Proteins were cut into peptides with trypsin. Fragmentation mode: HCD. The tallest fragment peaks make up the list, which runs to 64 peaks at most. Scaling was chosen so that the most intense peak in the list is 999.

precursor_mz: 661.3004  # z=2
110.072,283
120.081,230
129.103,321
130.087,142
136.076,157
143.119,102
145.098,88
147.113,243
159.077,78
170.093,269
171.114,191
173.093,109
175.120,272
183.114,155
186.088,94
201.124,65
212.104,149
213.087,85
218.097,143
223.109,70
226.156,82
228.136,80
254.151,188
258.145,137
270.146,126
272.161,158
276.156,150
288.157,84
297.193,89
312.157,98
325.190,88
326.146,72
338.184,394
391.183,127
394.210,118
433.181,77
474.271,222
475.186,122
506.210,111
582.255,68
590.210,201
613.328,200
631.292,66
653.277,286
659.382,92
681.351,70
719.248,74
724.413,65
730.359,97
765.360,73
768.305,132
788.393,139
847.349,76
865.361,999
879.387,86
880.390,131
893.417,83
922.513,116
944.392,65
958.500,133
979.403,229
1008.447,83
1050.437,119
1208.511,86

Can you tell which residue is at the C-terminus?
Lysine (K)

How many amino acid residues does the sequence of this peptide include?
Length: 12 residues.

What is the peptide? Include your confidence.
{"LGTANPDFDDEK": "99%"}

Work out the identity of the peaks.
120.081: imm(F), 129.103: y1-H2O, 130.087: y1-NH3, 143.119: a2, 145.098: int(TA-CO), 147.113: y1, 159.077: int(GT), 171.114: b2, 173.093: int(TA), 186.088: int(AN), 212.104: int(NP), 213.087: int(PD), 254.151: b3-H2O, 258.145: y2-H2O, 272.161: b3, 276.156: y2, 325.190: b4-H2O, 391.183: y3, 433.181: y7²⁺, 475.186: int(PDFD), 506.210: y4, 590.210: int(PDFDD), 653.277: y5, 768.305: y6, 847.349: y7-H2O, 865.361: y7, 979.403: y8, 1050.437: y9, 1208.511: y11

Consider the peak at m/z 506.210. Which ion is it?
Ion: y4. m/z: 506.210. Corresponds to the last 4 residues (DDEK), charge 1+.

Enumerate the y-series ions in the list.
y1, y2, y3, y4, y5, y6, y7, y8, y9 and y11.

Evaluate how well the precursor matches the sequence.
theoretical_mz=661.2990; error=+2.2 ppm.

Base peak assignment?
m/z 865.361 represents y7, namely the last 7 residues (PDFDDEK), charge 1+.